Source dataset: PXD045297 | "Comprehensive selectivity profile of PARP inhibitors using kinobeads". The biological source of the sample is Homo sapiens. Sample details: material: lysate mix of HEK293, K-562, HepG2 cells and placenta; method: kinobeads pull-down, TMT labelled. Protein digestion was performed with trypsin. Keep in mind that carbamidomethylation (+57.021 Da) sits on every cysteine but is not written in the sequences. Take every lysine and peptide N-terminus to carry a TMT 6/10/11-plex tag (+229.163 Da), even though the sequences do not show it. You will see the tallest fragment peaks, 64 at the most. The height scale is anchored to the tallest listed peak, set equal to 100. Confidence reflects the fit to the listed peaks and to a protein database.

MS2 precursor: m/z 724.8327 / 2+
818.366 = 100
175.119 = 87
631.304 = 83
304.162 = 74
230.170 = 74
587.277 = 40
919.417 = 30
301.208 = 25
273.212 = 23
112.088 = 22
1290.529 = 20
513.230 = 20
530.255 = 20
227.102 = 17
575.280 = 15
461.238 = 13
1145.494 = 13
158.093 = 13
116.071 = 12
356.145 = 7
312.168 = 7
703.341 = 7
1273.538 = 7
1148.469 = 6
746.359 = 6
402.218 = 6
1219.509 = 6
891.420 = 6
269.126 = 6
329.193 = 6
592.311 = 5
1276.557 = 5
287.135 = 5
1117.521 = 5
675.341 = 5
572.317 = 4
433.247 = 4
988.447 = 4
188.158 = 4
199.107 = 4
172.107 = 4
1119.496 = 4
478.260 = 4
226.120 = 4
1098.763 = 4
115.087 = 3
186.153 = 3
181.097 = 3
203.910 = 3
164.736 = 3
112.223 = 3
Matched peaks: {"y1": 175.12, "y2": 304.16, "y4": 530.26, "y5": 631.30, "y9": 1148.47, "b1": 301.21, "b2": 461.24, "b3": 575.28, "b4": 703.34, "b5": 818.37, "b6": 919.42, "y1-17": 158.09, "y2-17": 287.14, "y4-17": 513.23, "a1": 273.21, "a2": 433.25, "a4": 675.34, "a6": 891.42, "int(TP-18)": 181.10, "int(TP)": 199.11, "int(PE)": 227.10, "int(PEE)": 356.15, "imm(R-17)": 112.09, "whole tag": 230.17}
Call: ACNQDTPEER
Reliability: 0.99
Other possibilities: none
Molecular formula: C54[13C]4H94N17[15N]O23S
Theoretical neutral mass: 1447.6564 Da
Bond coverage: 8 of 9
Protein match: Insulin receptor (INSR, P06213)
Stretches of unproven order: P7-E8